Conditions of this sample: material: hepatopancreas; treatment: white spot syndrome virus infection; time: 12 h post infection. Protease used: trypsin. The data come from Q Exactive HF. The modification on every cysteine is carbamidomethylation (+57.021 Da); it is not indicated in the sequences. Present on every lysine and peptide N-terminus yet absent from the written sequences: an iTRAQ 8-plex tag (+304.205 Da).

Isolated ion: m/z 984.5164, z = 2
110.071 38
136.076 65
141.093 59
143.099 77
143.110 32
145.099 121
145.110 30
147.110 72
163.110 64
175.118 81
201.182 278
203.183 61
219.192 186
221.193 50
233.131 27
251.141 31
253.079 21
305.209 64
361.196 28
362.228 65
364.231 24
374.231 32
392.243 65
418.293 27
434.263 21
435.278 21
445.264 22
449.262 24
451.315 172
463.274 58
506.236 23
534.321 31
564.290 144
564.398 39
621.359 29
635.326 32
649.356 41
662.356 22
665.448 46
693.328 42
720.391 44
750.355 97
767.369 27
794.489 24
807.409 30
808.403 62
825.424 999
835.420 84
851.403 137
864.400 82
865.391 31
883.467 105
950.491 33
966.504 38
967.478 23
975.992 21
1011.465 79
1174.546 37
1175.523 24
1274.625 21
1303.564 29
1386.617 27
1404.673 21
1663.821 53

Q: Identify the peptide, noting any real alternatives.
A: SGDADNFYETLK
ID confidence: very high

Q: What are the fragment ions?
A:
| m/z | ion |
|---|---|
| 136.076 | immonium Y |
| 305.209 | whole tag |
| 392.243 | b_1 |
| 449.262 | b_2 |
| 451.315 | y_1 |
| 564.290 | b_3 |
| 564.398 | y_2 |
| 635.326 | b_4 |
| 665.448 | y_3 |
| 750.355 | b_5 |
| 794.489 | y_4 |
| 864.400 | b_6 |
| 975.992 | precursor-NH3²⁺ |
| 1011.465 | b_7 |
| 1303.564 | b_9 |
| 1386.617 | b_10-H2O |